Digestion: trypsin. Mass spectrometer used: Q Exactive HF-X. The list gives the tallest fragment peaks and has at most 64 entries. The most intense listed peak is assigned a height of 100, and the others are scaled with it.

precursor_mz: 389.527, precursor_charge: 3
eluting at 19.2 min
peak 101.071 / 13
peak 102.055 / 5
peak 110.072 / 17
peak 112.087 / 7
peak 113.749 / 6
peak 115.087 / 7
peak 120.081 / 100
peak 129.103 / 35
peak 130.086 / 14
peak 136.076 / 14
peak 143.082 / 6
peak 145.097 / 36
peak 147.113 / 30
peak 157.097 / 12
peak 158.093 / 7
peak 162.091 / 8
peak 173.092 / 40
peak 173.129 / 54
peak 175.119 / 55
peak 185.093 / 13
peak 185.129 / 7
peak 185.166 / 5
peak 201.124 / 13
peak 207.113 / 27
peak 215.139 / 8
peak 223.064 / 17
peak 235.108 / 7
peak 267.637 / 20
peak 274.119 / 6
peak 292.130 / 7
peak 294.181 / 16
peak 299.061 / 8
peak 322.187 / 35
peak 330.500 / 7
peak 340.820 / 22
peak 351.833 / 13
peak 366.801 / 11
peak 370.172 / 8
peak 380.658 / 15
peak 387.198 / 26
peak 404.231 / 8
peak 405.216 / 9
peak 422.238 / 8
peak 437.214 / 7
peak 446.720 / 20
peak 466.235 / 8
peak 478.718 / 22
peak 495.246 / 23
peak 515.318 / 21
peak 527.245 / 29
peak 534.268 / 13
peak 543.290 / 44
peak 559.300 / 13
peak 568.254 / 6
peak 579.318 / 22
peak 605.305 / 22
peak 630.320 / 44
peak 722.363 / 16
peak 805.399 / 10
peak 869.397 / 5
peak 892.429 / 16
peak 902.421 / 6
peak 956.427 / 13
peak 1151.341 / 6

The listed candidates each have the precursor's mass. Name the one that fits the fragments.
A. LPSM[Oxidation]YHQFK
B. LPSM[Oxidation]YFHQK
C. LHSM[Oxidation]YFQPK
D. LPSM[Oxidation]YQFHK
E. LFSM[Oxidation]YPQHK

Option A, LPSM[Oxidation]YHQFK.

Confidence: confident
Assigned peaks:
147.113  y1
294.181  y2
422.238  y3
559.300  y4
722.363  y5
869.397  y6
956.427  y7
478.718  y7^2
527.245  y8^2
351.833  y8^3
129.103  y1-H2O
130.086  y1-NH3
404.231  y3-H2O
405.216  y3-NH3
805.399  y6-CH4SO
892.429  y7-CH4SO
446.720  y7-CH4SO^2
495.246  y8-CH4SO^2
101.071  imm(Q)
110.072  imm(H)
120.081  imm(F)
136.076  imm(Y)